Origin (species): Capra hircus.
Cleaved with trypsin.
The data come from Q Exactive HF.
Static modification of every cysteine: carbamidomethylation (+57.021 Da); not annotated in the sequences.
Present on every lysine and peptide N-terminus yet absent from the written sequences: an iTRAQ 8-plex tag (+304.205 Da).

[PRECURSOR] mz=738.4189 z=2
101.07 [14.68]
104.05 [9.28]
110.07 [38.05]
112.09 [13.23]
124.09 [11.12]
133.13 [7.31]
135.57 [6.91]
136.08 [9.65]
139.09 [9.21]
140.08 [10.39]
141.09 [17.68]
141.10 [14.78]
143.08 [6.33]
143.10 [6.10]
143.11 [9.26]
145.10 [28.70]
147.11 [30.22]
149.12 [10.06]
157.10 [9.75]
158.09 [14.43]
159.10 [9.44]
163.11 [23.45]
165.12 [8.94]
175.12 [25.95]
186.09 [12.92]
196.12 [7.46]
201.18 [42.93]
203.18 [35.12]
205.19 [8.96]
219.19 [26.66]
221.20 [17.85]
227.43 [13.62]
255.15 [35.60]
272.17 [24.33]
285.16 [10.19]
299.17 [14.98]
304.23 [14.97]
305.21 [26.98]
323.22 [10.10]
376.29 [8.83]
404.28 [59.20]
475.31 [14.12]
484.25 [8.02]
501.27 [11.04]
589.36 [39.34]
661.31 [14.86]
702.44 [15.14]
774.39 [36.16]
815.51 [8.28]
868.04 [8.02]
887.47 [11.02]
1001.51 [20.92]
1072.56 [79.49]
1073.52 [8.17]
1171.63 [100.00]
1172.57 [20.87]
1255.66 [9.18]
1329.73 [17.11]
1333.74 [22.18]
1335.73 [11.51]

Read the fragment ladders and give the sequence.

The 2+ precursor ion, m/z 738.4189, has neutral mass 1474.823 Da.

y fragments, read from the C-terminus, starting with one water and one proton (19.018):
y1 175.12: +156.10 = R
y2 272.17: +97.05 = P
y4 501.27: +229.10 = maybe Q + T; order not shown
y5 661.31: +160.04 = C(+57.02)
y6 774.39: +113.08 = L/I
y7 887.47: +113.08 = L/I
y8 1001.51: +114.04 = N
y9 1072.56: +71.05 = A
From the end of the y ladder to the whole peptide (MH+): 403.27 = V with the terminal +304.21

b series | from N-terminus | start H+ (1.007):
b1 404.28: +403.27 = V with the terminal +304.21
b2 475.31: +71.03 = A
b3 589.36: +114.05 = N
b4 702.44: +113.08 = L/I
b5 815.51: +113.07 = L/I

These singly charged ions give only part of the sequence: VANLLC<gap 229.10>PR. Leu and Ile weigh the same, so both are written L.

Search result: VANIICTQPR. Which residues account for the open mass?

229.10: TQ, 229.106 by calculation
The whole peptide comes to 1474.823 Da, against 1474.823 measured.

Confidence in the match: confident
Peak identities:
mz,ion
1072.56,y9
404.28,b1
589.36,b3
774.39,y6
255.15,y2-NH3
175.12,y1
272.17,y2
1001.51,y8
702.44,b4
299.17,internal ANI
661.31,y5
101.07,Imm-Q
158.09,y1-NH3
475.31,b2
112.09,Imm-R-NH3
501.27,y4
887.47,y7
376.29,a1
815.51,b5
484.25,y4-NH3